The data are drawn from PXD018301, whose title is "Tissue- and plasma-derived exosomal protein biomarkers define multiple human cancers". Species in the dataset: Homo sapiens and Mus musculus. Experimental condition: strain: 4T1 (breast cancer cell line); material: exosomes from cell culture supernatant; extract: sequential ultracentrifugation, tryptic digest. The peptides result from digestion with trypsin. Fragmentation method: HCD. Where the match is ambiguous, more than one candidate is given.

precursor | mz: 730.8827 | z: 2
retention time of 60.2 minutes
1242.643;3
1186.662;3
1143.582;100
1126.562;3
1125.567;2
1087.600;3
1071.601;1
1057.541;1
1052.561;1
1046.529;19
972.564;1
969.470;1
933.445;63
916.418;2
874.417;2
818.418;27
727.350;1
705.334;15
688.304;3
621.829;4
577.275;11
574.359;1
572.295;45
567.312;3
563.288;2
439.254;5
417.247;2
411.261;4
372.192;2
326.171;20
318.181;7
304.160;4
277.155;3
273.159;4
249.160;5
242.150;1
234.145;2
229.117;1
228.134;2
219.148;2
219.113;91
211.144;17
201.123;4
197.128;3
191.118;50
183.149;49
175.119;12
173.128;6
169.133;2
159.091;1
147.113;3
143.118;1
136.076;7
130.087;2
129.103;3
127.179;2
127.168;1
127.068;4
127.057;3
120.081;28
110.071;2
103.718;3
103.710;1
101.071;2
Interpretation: AFVPIDLQC(+57.02)IER
Probability: 99%
Also possible: -
Mods: carbamidomethylation on C9 | Mass error: +1.0 ppm | Bonds covered: 10 of 11 | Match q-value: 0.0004 | Measured neutral mass: 1459.751 Da | Order not fixed by the main ion series: A1-F2
Marked peaks: y1 at 175.119, y2 at 304.160, y3 at 417.247, y4 at 577.275, y5 at 705.334, y6 at 818.418, y7 at 933.445, y8 at 1046.529, y9 at 1143.582, y9^2 at 572.295, y10 at 1242.643, y10^2 at 621.829, b2 at 219.113, b3 at 318.181, y5-NH3 at 688.304, y7-NH3 at 916.418, y9-H2O at 1125.567, y9-NH3 at 1126.562, y9-H2O^2 at 563.288, a2 at 191.118, int(VP-CO) at 169.133, int(PI-CO) at 183.149, int(VP) at 197.128, int(ID-CO) at 201.123, int(PI) at 211.144, int(ID) at 229.117, int(LQ) at 242.150, int(PID) at 326.171, int(PIDL) at 439.254, int(PIDLQ) at 567.312, immonium Q at 101.071, immonium F at 120.081